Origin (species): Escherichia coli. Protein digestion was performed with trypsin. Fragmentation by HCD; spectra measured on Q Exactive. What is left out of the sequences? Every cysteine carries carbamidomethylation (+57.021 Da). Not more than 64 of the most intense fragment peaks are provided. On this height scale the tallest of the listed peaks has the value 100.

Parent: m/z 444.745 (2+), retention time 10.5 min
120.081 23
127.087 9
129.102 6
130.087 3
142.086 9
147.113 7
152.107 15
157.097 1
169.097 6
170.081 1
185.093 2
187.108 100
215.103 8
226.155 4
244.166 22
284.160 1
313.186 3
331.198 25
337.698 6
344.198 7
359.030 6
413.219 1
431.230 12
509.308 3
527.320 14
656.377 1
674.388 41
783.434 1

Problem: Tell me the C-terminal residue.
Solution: Residue: lysine (K).

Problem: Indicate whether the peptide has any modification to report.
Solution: Yes, record crotonylation on K4.

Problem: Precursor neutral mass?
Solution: It comes to 887.475 Da, via (m/z − 1.00728) × 2.

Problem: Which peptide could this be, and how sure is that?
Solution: DVFK[Crotonyl]SPK, 99%

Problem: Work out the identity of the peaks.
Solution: 147.113 (y1), 244.166 (y2), 331.198 (y3), 527.320 (y4), 674.388 (y5), 337.698 (y5++), 215.103 (b2), 129.102 (y1-H2O), 130.087 (y1-NH3), 226.155 (y2-H2O), 313.186 (y3-H2O), 509.308 (y4-H2O), 656.377 (y5-H2O), 187.108 (a2), 157.097 (internal-SP-CO), 185.093 (internal-SP), 284.160 (internal-K[Crotonyl]S), 344.198 (internal-FK[Crotonyl]), 413.219 (internal-FK[Crotonyl]S-H2O), 431.230 (internal-FK[Crotonyl]S), 120.081 (immonium F)

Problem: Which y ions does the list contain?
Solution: y1, y2, y3, y4 and y5.

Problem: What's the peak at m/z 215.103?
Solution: The ion b2 gives the peak at m/z 215.103; it corresponds to the first 2 residues (DV), charge 1+.

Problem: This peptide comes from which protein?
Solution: Translation initiation factor IF-2 (infB, P0A706), residues 802 to 808.